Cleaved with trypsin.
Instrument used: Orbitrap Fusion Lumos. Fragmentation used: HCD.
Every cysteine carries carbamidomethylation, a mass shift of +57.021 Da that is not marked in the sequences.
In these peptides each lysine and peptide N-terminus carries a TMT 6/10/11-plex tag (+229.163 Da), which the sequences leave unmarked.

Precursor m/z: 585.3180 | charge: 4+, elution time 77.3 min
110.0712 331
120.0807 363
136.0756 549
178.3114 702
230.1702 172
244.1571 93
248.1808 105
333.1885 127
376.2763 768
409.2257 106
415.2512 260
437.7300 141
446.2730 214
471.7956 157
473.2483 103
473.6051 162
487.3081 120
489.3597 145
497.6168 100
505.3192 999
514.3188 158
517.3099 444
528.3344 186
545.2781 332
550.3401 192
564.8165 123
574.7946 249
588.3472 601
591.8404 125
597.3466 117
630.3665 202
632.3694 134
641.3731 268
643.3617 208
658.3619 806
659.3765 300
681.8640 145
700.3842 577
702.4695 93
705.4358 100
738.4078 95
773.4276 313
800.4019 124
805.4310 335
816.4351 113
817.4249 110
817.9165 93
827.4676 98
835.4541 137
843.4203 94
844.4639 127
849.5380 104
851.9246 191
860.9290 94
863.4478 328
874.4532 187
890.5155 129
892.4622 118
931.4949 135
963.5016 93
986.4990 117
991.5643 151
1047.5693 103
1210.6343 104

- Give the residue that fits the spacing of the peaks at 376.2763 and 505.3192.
  The residue matching the gap of 129.0429 is glutamate (E), residue mass 129.0426.

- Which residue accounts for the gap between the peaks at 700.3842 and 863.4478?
  Delta = 163.0636; match: tyrosine (Y) (residue mass 163.0633).

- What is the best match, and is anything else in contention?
  ANLN[Deamidated]GYLAYHTGQSLEK (prob. 0.99)

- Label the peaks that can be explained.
  imm. H = 110.0712, imm. Y = 136.0756, cleaved tag = 230.1702, y2-H2O^2 = 244.1571, y1 = 376.2763, b2 = 415.2512, y2-H2O = 487.3081, y2 = 505.3192, b3 = 528.3344, y8^2 = 564.8165, b4 = 643.3617, y10^2 = 681.8640, b5 = 700.3842, y4 = 705.4358, y11^2 = 738.4078, a6 = 835.4541, b14-H2O^2 = 851.9246, b14^2 = 860.9290, b6 = 863.4478, y6 = 890.5155, y7 = 991.5643, b8 = 1047.5693, b9 = 1210.6343

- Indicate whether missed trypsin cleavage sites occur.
  Zero missed sites.

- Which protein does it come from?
  ATP-dependent Clp protease proteolytic subunit 5, chloroplastic (CLPP5, Q9S834), residues 243 to 259; the same sequence is also encoded elsewhere (other genes: 1).

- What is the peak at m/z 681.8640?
  m/z 681.8640 is assigned as y10^2, that is, the last 10 residues (AYHTGQSLEK), charge 2+.